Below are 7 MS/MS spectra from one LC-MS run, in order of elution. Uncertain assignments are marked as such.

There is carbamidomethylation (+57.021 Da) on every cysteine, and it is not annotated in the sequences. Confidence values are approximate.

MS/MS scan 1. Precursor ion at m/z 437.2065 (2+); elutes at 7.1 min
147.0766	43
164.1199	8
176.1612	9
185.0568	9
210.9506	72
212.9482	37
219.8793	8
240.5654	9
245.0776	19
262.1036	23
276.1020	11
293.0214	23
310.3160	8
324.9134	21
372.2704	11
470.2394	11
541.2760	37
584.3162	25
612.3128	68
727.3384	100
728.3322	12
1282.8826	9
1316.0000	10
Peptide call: RPSEAADQ, good, 90%
Identified fragments:
147.0766  y_1 +Q
262.1036  y_2 +D
470.2394  b_4
541.2760  b_5 +A
612.3128  b_6 +A
727.3384  b_7 +D
245.0776  y_2-NH3
584.3162  a_6

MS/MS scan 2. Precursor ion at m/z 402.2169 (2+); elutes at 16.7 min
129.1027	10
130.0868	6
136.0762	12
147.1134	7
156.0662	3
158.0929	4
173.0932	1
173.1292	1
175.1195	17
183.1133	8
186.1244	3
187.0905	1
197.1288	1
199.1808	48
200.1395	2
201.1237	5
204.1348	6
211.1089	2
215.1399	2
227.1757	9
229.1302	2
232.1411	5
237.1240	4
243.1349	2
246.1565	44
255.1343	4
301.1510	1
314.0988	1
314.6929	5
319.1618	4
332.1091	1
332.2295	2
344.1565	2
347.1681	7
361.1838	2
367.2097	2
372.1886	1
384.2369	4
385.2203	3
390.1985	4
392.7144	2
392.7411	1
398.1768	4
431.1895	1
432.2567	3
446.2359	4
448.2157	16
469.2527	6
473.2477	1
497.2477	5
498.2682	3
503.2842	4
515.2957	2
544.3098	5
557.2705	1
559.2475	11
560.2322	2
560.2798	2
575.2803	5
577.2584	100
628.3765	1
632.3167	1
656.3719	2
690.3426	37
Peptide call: IIESDAR, good, 95%
Identified fragments:
175.1195  y_1 +R
246.1565  y_2 +A
361.1838  y_3 +D
448.2157  y_4 +S
577.2584  y_5 +E
690.3426  y_6 +I
227.1757  b_2 +II
158.0929  y_1-NH3
229.1302  y_2-NH3
344.1565  y_3-NH3
431.1895  y_4-NH3
559.2475  y_5-H2O
560.2322  y_5-NH3
199.1808  a_2
215.1399  int(IE-CO)
243.1349  int(IE)
314.0988  int(ESD-H2O)
332.1091  int(ESD)

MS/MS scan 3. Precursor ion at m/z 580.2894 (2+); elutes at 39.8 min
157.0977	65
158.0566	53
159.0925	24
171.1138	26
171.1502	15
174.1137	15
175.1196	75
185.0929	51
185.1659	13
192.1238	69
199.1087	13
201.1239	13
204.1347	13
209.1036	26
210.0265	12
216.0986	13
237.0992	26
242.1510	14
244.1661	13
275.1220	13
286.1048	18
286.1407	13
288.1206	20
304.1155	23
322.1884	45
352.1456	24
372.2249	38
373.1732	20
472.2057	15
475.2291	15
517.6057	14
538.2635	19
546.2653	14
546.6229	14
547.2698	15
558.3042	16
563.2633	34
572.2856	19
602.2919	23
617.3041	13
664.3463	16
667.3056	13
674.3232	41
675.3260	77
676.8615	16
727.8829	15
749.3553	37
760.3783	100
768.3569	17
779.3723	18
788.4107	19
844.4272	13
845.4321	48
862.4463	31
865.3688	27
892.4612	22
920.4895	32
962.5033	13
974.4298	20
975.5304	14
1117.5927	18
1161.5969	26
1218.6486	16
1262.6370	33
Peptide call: DSLGLGAAANDR, good, 90%
Identified fragments:
175.1196  y_1 +R
475.2291  y_4 +AND
546.2653  y_5 +A
617.3041  y_6 +A
674.3232  y_7 +G
844.4272  y_9 +GL
373.1732  b_4

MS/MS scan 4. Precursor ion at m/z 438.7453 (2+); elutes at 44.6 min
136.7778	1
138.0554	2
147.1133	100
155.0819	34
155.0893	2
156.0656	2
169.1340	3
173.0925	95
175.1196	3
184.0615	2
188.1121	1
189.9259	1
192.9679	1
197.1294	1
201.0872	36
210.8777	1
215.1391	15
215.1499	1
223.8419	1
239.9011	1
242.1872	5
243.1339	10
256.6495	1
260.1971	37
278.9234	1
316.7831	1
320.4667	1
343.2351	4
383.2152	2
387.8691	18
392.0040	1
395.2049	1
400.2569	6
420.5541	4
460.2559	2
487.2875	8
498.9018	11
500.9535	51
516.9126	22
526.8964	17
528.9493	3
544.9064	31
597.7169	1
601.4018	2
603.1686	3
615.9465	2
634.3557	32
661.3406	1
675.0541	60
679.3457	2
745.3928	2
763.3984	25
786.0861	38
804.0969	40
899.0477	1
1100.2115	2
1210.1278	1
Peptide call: IEFSGPVK, good, 95%
Identified fragments:
147.1133  y_1 +K
343.2351  y_3 +PV
400.2569  y_4 +G
487.2875  y_5 +S
634.3557  y_6 +F
763.3984  y_7 +E
243.1339  b_2 +IE
745.3928  y_7-H2O
215.1391  a_2

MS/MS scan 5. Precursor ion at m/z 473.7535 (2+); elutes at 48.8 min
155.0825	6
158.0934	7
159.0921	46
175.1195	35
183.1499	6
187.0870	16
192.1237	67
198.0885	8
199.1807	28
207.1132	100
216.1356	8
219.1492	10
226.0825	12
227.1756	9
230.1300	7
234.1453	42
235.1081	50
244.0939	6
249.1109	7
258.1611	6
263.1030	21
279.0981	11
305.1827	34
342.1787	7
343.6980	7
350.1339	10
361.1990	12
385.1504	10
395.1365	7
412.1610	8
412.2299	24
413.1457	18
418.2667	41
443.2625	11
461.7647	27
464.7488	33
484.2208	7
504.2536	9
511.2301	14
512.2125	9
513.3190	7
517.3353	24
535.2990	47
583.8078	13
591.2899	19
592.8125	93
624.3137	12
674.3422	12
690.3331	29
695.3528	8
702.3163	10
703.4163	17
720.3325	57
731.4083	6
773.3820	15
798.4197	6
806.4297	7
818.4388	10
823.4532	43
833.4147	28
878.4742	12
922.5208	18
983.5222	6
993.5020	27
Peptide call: not identified

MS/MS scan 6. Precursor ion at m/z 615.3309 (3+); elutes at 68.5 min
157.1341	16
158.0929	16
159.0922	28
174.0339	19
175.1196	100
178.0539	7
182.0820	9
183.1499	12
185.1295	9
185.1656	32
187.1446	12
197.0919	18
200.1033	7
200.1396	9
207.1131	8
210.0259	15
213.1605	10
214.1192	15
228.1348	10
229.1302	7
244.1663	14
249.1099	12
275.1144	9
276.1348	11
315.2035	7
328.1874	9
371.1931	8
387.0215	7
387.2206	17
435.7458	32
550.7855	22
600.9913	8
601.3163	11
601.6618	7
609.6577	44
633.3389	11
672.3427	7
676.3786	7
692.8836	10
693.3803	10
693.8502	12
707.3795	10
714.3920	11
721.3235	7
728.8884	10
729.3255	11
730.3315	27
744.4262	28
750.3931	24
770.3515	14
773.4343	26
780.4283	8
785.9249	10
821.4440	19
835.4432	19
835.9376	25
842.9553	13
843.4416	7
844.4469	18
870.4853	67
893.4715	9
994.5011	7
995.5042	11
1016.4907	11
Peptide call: unassigned

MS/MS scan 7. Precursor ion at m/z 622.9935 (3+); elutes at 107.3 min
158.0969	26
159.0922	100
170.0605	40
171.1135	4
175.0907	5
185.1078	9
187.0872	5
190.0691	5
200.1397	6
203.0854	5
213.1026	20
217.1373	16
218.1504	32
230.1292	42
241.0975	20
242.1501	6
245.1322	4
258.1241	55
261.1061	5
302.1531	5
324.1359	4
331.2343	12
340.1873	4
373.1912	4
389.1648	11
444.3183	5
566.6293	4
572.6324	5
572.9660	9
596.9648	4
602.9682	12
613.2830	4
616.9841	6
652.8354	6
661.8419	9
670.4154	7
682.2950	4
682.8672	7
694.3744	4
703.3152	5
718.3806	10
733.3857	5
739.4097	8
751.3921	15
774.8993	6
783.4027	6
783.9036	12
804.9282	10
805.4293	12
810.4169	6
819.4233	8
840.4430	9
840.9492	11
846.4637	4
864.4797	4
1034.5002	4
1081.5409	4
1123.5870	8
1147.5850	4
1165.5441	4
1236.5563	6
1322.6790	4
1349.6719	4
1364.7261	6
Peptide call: not identified

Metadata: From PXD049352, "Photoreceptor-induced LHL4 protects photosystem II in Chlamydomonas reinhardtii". The sample was obtained from Chlamydomonas reinhardtii. Cleaved with trypsin. The mass spectrometer was Orbitrap Exploris 480.